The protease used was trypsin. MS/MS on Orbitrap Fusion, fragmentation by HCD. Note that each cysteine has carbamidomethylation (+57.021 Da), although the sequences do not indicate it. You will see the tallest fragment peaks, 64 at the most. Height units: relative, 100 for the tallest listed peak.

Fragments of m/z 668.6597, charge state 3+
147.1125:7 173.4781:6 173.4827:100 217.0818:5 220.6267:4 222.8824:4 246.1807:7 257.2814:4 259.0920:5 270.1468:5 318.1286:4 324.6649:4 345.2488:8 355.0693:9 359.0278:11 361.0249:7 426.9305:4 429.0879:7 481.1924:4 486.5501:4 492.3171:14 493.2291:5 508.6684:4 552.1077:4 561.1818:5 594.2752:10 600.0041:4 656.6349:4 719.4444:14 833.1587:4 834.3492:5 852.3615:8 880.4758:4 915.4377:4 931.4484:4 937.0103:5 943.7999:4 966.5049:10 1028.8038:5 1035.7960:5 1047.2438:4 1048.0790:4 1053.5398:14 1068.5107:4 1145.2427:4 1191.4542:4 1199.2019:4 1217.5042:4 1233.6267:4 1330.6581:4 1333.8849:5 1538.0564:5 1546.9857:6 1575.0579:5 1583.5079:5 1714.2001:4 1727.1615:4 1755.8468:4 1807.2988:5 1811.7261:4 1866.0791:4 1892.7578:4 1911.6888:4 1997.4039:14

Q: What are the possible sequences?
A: TDTYLEEVSSCNIFVVK
Confidence: 0.99

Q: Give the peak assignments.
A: [(147.1125, "y1"), (217.0818, "b2"), (246.1807, "y2"), (318.1286, "b3"), (345.2488, "y3"), (481.1924, "b4"), (492.3171, "y4"), (493.2291, "DTYL internal"), (594.2752, "b5"), (719.4444, "y6"), (834.3492, "b7-H2O"), (852.3615, "b7"), (966.5049, "y8"), (1053.5398, "y9")]

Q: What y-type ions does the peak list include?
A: y1, y2, y3, y4, y6, y8 and y9.